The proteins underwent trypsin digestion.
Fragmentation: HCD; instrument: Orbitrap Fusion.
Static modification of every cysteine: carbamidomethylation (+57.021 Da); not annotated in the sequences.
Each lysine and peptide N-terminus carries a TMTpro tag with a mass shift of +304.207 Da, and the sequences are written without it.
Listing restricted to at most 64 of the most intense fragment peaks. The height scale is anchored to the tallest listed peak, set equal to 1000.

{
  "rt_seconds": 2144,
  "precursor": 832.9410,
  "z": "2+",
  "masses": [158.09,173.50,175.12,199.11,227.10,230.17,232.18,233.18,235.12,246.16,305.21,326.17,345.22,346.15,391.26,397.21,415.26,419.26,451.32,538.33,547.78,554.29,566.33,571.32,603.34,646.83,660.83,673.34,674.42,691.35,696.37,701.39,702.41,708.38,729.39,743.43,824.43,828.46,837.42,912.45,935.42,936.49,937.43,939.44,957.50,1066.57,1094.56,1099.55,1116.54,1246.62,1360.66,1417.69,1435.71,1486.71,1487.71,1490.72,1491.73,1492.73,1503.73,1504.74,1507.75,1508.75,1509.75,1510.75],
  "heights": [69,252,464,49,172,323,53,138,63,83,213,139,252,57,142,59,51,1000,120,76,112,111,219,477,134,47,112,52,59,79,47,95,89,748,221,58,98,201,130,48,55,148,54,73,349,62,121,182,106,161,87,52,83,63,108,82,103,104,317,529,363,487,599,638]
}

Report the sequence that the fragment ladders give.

Precursor at m/z 832.9410 and 2+, hence neutral mass 1663.867 Da.

y ladder, starting at 19.018 for water plus a proton, read from the C-terminus:
y1 175.12: +156.10 = R
y2 246.16: +71.04 = A
y3 345.22: +99.06 = V
y5 571.32: +226.10 = a mass that would fit E + P
y6 708.38: +137.06 = H
y7 837.42: +129.04 = E
y8 936.49: +99.07 = V
y9 1099.55: +163.06 = Y
y10 1246.62: +147.07 = F
MH+ - last y ion: 418.25 = N with the terminal +304.21

b ladder, read from the N-terminal end, beginning with a proton (1.007):
b1 419.26: +418.25 = N with the terminal +304.21
b2 566.33: +147.07 = F
b3 729.39: +163.06 = Y
b4 828.46: +99.07 = V
b5 957.50: +129.04 = E
b6 1094.56: +137.06 = H

Result: NFYVEH(226.10 Da)VAR, incomplete where a mass is shown.

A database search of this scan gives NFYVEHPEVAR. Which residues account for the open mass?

PE accounts for the 226.10 gap (calc. 226.095).
Peptide mass: 1663.864 Da (calculated).

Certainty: secure
Ions assigned:
158.09,y1-NH3
175.12,y1
199.11,internal PE-CO
227.10,internal PE
235.12,internal HP
246.16,y2
305.21,cleaved tag
326.17,internal PEV
345.22,y3
391.26,a1
397.21,internal PEVA
419.26,b1
538.33,a2
547.78,b6(2+)
554.29,y5-NH3
566.33,b2
571.32,y5
660.83,b8(2+)
691.35,y6-NH3
701.39,a3
708.38,y6
729.39,b3
824.43,precursor-NH3(2+)
828.46,b4
837.42,y7
936.49,y8
957.50,b5
1066.57,a6
1094.56,b6
1099.55,y9
1246.62,y10